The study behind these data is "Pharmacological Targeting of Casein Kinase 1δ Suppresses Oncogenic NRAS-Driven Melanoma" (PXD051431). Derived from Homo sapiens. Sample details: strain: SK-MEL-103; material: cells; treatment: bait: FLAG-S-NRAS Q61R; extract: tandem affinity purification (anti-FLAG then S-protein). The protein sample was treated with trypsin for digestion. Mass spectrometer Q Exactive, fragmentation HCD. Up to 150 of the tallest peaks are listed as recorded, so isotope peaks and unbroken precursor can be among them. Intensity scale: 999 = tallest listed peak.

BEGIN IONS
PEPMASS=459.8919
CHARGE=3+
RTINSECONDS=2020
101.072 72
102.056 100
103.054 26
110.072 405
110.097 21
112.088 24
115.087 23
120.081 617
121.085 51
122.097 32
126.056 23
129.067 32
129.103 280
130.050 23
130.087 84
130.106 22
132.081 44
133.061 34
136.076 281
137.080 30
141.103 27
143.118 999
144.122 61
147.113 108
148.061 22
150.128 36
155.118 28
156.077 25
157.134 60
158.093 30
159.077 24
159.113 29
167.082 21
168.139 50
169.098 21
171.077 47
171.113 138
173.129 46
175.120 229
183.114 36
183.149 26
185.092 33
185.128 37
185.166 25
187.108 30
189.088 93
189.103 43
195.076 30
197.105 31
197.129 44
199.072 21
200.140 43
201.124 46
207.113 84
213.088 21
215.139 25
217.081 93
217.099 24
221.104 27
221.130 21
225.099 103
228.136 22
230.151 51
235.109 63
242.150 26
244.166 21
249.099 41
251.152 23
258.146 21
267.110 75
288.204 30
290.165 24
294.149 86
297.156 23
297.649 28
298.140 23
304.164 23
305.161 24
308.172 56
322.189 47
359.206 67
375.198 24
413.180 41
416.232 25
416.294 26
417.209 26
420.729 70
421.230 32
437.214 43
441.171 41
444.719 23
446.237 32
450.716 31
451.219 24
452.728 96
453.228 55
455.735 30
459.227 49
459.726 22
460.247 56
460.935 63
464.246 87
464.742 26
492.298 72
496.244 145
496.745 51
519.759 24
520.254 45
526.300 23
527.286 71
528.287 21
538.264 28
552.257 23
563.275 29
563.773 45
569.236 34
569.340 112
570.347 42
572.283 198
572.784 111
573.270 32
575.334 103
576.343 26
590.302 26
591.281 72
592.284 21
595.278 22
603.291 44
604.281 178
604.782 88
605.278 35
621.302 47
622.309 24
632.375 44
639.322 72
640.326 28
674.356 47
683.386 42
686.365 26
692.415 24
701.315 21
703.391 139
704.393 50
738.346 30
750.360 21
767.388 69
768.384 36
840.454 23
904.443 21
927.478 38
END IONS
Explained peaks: y1 +R (175.120), y2 +F (322.189), y4 +GI (492.298), y6 +QM[Oxidation] (767.388), y7 +H (904.443), y7^2+ (452.728), y8^2+ +S (496.244), y10^2+ +SE (604.281), b2 +GI (171.113), b3 +S (258.146), y1-17 (158.093), y2-17 (305.161), y5-64 (575.334), y6-64 (703.391), y6-17 (750.360), y7-64 (840.454), y7-64^2+ (420.729), y8-64 (927.478), y8-64^2+ (464.246), y9-17^2+ (552.257), y10-64^2+ (572.283), y10-18^2+ (595.278), a2 (143.118), a3 (230.151), int. IS-28 (173.129), int. IS-18 (183.114), int. SE-28 (189.088), int. SH-28 (197.105), int. SE-18 (199.072), int. IS (201.124), int. SE (217.081), int. SH (225.099), int. SESH (441.171), Imm-Q (101.072), Imm-E (102.056), Imm-H (110.072), Imm-R-17 (112.088), Imm-F (120.081), Imm-F isotope (121.085), a2 isotope (144.122), y7-64^2+ isotope (421.230), y7^2+ isotope (453.228), y8^2+ isotope (496.745), y10-64^2+ isotope (572.784), y10^2+ isotope (604.782), y10^2+ 2nd isotope (605.278), y6-64 isotope (704.393)
Peptide matches: {"GISESHQM[Oxidation]GIFR": "secure"}
Modifications: oxidation on M8; Precursor error: +2.3 ppm; Bonds covered: 8 of 11; Organism: Homo sapiens; Neutral mass: 1376.654 Da; Cleavage: one end was not made by the enzyme